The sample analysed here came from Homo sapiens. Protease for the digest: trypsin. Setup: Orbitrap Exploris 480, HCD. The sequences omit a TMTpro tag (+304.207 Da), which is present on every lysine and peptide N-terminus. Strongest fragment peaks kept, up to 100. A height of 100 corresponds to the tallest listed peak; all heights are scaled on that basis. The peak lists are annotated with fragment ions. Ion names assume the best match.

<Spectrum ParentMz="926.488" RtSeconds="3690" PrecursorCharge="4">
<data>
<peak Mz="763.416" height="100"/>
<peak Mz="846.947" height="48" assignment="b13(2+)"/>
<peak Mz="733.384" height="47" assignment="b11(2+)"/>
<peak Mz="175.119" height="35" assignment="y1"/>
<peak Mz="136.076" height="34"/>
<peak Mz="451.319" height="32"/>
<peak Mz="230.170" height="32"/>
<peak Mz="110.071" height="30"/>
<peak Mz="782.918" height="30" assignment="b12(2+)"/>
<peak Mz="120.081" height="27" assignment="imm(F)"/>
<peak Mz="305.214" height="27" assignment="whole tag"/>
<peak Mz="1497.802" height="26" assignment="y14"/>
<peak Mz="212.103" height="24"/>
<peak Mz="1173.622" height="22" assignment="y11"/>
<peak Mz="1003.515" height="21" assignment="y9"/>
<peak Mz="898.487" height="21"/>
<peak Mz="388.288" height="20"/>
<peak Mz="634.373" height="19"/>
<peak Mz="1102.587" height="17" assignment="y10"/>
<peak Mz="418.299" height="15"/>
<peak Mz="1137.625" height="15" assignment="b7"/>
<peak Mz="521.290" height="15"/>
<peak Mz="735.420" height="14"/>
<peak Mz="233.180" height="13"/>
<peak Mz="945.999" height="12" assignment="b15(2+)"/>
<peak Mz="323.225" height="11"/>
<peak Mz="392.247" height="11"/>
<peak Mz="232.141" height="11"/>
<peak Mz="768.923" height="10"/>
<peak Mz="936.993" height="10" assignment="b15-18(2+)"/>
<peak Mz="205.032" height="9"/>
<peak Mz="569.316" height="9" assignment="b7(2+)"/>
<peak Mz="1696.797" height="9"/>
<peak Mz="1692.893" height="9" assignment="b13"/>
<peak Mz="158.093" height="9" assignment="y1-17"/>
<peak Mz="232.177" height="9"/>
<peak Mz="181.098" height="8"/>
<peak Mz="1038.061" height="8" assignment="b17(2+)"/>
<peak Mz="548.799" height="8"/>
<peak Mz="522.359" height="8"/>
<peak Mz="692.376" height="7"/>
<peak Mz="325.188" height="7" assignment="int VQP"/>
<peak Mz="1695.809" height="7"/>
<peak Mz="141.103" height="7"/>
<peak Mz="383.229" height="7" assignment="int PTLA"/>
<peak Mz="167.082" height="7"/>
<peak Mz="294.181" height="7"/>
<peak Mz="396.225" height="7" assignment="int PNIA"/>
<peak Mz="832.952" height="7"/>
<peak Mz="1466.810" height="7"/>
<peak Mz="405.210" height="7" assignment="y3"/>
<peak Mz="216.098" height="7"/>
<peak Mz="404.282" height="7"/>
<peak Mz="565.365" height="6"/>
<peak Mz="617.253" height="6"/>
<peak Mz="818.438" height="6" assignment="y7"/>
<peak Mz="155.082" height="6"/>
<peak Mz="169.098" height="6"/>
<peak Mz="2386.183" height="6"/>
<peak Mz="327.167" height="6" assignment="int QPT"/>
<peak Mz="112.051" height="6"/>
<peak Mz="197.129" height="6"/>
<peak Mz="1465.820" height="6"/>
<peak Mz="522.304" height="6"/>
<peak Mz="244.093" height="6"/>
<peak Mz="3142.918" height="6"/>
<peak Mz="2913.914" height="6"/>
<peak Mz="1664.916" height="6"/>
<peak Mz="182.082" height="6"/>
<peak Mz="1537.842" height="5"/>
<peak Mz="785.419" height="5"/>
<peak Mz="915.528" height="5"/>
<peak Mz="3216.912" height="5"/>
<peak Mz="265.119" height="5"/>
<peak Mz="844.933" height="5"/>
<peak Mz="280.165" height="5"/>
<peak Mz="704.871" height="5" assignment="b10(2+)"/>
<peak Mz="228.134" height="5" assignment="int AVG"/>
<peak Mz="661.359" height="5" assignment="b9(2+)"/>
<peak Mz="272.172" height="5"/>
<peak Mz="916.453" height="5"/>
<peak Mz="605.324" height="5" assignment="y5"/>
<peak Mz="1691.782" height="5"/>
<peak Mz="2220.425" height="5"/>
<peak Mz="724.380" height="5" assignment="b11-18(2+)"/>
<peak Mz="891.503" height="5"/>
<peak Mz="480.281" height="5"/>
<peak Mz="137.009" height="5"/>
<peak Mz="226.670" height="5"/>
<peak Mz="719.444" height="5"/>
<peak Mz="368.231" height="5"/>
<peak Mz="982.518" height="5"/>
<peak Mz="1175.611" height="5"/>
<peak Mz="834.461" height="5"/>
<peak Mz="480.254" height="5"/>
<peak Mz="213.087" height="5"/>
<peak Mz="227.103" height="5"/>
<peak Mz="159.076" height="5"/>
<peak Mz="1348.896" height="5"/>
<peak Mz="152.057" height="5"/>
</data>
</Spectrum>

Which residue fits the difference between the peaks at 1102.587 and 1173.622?
The observed gap, 71.035, agrees with the residue mass of alanine (A), 71.037.

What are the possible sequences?
ERESFLAPSSGVQPTLAMPNIAVGQNVTVTER
Probability: 99%

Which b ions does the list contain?
b7, b9, b10, b11, b12, b13, b15 and b17.

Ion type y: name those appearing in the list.
y1, y3, y5, y7, y9, y10, y11 and y14.

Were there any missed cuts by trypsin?
1, namely after R2.